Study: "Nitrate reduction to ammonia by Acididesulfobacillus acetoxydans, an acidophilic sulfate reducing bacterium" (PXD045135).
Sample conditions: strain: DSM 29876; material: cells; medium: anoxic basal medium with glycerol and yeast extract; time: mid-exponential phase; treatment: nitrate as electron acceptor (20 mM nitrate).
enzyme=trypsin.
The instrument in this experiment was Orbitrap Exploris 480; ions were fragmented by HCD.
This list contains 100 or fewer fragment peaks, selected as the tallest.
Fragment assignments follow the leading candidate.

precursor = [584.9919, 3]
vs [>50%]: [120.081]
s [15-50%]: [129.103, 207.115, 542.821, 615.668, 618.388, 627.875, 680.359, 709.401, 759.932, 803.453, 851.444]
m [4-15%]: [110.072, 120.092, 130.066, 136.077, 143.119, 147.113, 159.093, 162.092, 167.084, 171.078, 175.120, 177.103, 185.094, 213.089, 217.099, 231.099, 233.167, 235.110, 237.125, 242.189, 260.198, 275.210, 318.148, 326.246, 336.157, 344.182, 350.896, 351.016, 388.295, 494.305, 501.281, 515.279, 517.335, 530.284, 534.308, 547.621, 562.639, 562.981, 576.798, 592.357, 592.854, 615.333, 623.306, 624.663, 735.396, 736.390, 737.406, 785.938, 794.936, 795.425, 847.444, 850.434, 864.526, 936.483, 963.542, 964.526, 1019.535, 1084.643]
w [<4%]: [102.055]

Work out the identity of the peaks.
immonium F: 120.081
y9 2+: 542.821
y12 2+: 709.401
y13 2+: 759.932
y11 2+: 627.875
y14 2+: 803.453
a2: 207.115
y10 2+ isotope: 592.854
y1: 175.120
b2: 235.110
b3-H2O: 318.148
y10 2+: 592.357
immonium Y: 136.077
y14-NH3 2+: 794.936
y9: 1084.643
b3: 336.157
y9-NH3 2+: 534.308
b2-H2O: 217.099
immonium E: 102.055

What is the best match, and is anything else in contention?
1) FSTYAVPMIIGEIRR [0.99]

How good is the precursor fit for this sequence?
The calculated m/z is 584.9870, so the error is +8.3 ppm.

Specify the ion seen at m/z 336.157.
Ion b3 is the peak at m/z 336.157: the first 3 residues (FST), charge 1+.